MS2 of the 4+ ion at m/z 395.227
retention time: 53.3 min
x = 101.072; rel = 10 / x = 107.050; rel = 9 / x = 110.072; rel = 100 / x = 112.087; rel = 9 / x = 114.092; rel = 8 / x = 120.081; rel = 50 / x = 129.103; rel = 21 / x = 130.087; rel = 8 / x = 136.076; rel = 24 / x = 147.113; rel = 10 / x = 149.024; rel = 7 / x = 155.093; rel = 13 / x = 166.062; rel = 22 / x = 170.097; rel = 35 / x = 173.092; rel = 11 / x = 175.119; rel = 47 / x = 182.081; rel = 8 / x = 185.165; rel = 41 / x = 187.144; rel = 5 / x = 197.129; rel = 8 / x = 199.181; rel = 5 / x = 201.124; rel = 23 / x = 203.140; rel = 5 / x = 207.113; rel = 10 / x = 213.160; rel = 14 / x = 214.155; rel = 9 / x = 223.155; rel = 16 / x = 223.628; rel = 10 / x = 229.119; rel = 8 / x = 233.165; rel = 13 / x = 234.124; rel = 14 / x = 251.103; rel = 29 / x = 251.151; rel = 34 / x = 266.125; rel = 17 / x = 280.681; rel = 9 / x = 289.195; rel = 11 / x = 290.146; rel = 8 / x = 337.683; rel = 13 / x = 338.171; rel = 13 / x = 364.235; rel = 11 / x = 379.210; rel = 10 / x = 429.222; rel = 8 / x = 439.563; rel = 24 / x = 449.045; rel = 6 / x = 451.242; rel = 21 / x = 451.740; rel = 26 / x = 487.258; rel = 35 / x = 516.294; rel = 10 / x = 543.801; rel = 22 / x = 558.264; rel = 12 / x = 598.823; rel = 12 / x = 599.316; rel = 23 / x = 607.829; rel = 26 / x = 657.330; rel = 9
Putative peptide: LLHQLADLVERDR - confident, 99%
Chemical formula: C68H116N22O21; Backbone bonds with an ion: 9 of 12; Taxon: Equus caballus; Residues whose order the peaks leave open: D7-L8, V9-E10
Peak assignments:
immonium Q: 101.07
immonium H: 110.07
immonium R-NH3: 112.09
y1: 175.12
LV-CO internal: 185.17
a2: 199.18
DL-CO internal: 201.12
LV internal: 213.16
LH-CO internal: 223.16
y3++: 223.63
DL internal: 229.12
LH internal: 251.15
HQ internal: 266.13
y2: 290.15
y5++: 337.68
b3: 364.24
LHQ internal: 379.21
y3-NH3: 429.22
y11+++: 451.24
y7++: 451.74
y8++: 487.26
y9++: 543.80
y4-NH3: 558.26
y10-H2O++: 598.82
y10-NH3++: 599.32
y10++: 607.83
y5-NH3: 657.33

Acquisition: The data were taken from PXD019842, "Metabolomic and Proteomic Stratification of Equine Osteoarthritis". The sample comes from Equus caballus. Experimental condition: material: synovial fluid; extract: ProteoMiner depleted. Digestion: trypsin. Instrument | Q Exactive.